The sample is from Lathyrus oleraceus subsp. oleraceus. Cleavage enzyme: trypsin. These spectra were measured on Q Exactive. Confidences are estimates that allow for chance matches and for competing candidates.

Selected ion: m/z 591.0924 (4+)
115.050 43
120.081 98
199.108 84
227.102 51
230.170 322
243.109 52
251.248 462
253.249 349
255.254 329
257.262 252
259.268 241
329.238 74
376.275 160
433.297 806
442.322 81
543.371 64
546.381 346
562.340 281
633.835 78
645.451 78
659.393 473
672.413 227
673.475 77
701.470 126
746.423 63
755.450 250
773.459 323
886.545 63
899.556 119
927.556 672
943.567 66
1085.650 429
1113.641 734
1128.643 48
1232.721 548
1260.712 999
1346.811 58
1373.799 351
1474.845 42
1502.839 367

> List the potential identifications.
(+229.16)-NK(+229.16)PEWFLEISPEGK(+229.16)
Conf.: almost certain

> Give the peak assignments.
120.081 is imm. F | 199.108 is PE-CO internal | 227.102 is PE internal | 230.170 is cleaved tag | 376.275 is y1 | 433.297 is y2 | 562.340 is y3 | 659.393 is y4 | 673.475 is a2 | 701.470 is b2 | 746.423 is y5 | 927.556 is b4 | 1085.650 is a5 | 1113.641 is b5 | 1232.721 is a6 | 1260.712 is b6 | 1373.799 is b7 | 1474.845 is a8 | 1502.839 is b8
Probable second peptide in the scan: (+229.16)-VITETLGGQVLGK(+229.16)/3 at m/z 591.70, with 442.322 is b2 | 543.371 is b3 | 546.381 is y3 | 645.451 is y4 | 672.413 is b4 | 773.459 is b5 | 886.545 is b6 | 943.567 is b7 | 1128.643 is b9